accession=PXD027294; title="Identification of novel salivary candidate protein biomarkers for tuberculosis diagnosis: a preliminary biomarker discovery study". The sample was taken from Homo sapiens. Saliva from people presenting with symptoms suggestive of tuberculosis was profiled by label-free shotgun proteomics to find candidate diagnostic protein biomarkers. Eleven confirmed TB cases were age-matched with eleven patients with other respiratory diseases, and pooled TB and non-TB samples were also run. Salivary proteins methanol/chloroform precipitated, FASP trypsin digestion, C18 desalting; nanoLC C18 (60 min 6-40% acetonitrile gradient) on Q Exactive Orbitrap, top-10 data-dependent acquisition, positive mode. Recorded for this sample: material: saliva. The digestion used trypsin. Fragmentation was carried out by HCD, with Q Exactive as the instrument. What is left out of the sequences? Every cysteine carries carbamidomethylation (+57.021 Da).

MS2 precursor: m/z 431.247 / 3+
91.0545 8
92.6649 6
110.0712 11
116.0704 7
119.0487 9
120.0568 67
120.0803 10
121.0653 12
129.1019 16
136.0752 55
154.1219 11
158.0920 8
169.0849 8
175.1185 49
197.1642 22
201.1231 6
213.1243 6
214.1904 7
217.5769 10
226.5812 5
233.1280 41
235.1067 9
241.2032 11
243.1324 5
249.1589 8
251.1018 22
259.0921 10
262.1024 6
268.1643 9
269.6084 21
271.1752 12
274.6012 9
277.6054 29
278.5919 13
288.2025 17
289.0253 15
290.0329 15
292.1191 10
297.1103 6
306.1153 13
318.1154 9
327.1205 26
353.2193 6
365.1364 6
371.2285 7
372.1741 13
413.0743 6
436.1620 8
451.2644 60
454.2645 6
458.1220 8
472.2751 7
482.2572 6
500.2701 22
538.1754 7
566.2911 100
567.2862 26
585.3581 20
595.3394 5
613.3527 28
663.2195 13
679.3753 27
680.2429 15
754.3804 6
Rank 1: KIEEILDYLR (almost certain)
PTMs: none; Chemical formula: C59H98N14O18; Intensity explained: 43%; Cleavages seen: 7 of 9; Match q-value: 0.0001; Organism: Homo sapiens; Termini: one end was not made by the enzyme
Assigned peaks:
91.0545 8 ?
92.6649 6 ?
110.0712 11 ?
116.0704 7 ?
119.0487 9 ?
120.0568 67 ?
120.0803 10 ?
121.0653 12 ?
129.1019 16 ?
136.0752 55 immonium Y
154.1219 11 ?
158.0920 8 y1-NH3
169.0849 8 ?
175.1185 49 y1
197.1642 22 ?
201.1231 6 ?
213.1243 6 ?
214.1904 7 a2
217.5769 10 ?
226.5812 5 ?
233.1280 41 ?
235.1067 9 ?
241.2032 11 ?
243.1324 5 ?
249.1589 8 ?
251.1018 22 ?
259.0921 10 ?
262.1024 6 ?
268.1643 9 ?
269.6084 21 ?
271.1752 12 y2-NH3
274.6012 9 ?
277.6054 29 ?
278.5919 13 ?
288.2025 17 y2
289.0253 15 ?
290.0329 15 ?
292.1191 10 ?
297.1103 6 ?
306.1153 13 ?
318.1154 9 ?
327.1205 26 ?
353.2193 6 b3-H2O
365.1364 6 ?
371.2285 7 b3
372.1741 13 internal IEE
413.0743 6 ?
436.1620 8 ?
451.2644 60 y3
454.2645 6 ?
458.1220 8 ?
472.2751 7 a4
482.2572 6 b4-H2O
500.2701 22 b4
538.1754 7 ?
566.2911 100 y4
567.2862 26 ?
585.3581 20 a5
595.3394 5 b5-H2O
613.3527 28 b5
663.2195 13 ?
679.3753 27 y5
680.2429 15 ?
754.3804 6 ?